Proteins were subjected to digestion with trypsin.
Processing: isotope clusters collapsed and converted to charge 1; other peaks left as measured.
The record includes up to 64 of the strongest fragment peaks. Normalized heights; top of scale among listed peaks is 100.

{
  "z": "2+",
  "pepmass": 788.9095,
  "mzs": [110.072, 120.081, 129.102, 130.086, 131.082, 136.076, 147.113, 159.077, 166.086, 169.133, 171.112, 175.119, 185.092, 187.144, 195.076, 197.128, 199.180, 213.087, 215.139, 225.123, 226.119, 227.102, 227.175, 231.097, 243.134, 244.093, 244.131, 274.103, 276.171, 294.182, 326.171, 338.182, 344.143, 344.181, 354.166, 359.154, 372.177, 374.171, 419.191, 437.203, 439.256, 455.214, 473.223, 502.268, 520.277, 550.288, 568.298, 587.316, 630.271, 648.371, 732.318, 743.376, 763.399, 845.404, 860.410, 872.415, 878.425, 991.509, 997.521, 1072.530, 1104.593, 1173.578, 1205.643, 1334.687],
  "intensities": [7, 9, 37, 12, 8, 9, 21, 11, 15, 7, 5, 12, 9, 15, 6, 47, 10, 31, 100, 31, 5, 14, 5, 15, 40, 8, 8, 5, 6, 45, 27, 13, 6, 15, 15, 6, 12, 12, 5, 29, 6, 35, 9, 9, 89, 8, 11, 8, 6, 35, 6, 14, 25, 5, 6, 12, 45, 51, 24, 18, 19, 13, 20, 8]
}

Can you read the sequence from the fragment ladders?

Precursor m/z = 788.9095, charge = 2+, neutral mass = 1575.804 Da.

The y ions, taken from the C-terminus, build up from water plus a proton (19.018):
y1 147.113: +128.095 = K
y2 294.182: +147.069 = F
y4 520.277: +226.095 = maybe E + P; order not shown
y5 648.371: +128.094 = K
y6 763.399: +115.028 = D
y7 878.425: +115.026 = tentatively D
y8 991.509: +113.084 = L/I
y9 1104.593: +113.084 = L/I
y10 1205.643: +101.050 = T
y11 1334.687: +129.044 = E
Whole peptide (MH+) minus the last y ion: 242.12 = maybe E + L/I, or K + N; order not shown

Reading from the N-terminal end, the b series starts at a proton (1.007):
b2 243.134: +242.127 = maybe E + L/I, or K + N; order not shown
b3 372.177: +129.043 = E
b4 473.223: +101.046 = T

Putting the steps together: <242.127>ETLL<115.026>DK<226.095>FK. This is not a full sequence. I and L are not distinguished.

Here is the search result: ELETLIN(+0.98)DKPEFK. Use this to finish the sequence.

- EL: calculated 242.127, observed 242.127
- N(+0.98): calculated 115.027, observed 115.026
- PE: calculated 226.095, observed 226.095
The peptide's calculated mass is 1575.803 Da.

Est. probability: 99%
Assignments:
imm. F: 120.08
y1-H2O+: 129.10
y1-NH3+: 130.09
y1+: 147.11
LI-CO internal: 199.18
ET-H2O internal: 213.09
a2+: 215.14
b2-H2O+: 225.12
PE internal: 227.10
LI internal: 227.18
ET internal: 231.10
b2+: 243.13
DK internal: 244.13
y2-H2O+: 276.17
y2+: 294.18
IN(+0.98)D internal: 344.14
a3+: 344.18
b3-H2O+: 354.17
N(+0.98)DK internal: 359.15
b3+: 372.18
PEF internal: 374.17
b4-H2O+: 455.21
b4+: 473.22
y4-H2O+: 502.27
y4+: 520.28
b5-H2O+: 568.30
y5+: 648.37
y6+: 763.40
y7-H2O+: 860.41
y7+: 878.43
y8+: 991.51
y9+: 1104.59
y10+: 1205.64
y11+: 1334.69